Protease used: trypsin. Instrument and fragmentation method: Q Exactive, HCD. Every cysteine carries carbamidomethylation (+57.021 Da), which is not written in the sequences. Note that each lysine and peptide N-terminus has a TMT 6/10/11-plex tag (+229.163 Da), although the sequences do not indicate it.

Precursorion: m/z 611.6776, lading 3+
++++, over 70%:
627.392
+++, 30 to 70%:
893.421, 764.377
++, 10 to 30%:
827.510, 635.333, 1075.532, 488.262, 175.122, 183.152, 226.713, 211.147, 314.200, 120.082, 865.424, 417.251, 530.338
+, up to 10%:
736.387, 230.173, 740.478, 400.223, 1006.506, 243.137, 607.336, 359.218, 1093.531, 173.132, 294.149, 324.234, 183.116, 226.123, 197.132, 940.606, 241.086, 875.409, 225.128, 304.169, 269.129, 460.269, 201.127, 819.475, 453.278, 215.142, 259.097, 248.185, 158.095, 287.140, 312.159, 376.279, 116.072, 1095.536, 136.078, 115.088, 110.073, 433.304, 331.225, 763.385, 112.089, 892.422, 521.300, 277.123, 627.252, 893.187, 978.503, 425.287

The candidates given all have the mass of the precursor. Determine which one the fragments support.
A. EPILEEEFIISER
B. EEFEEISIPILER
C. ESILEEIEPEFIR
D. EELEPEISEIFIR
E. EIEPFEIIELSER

Which one? B, EEFEEISIPILER.

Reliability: secure
Matched peaks:
112.089 imm. R-NH3
120.082 imm. F
158.095 y1-NH3+
173.132 int. IS-CO
175.122 y1+
183.116 int. IS-H2O
183.152 int. IP-CO
201.127 int. IS
211.147 int. IP
215.142 int. EI-CO
225.128 int. EI-H2O
230.173 whole tag
241.086 int. EE-H2O
243.137 int. EI
259.097 int. EE
277.123 int. EF
287.140 y2-NH3+
304.169 y2+
314.200 y5++
324.234 int. IPI
331.225 a1+
359.218 b1+
400.223 y3-NH3+
417.251 y3+
453.278 int. PILE
460.269 a2+
488.262 b2+
530.338 y4+
607.336 a3+
627.392 y5+
635.333 b3+
736.387 a4+
740.478 y6+
764.377 b4+
827.510 y7+
865.424 a5+
875.409 b5-H2O+
893.421 b5+
978.503 a6+
1006.506 b6+
1075.532 b7-H2O+
1093.531 b7+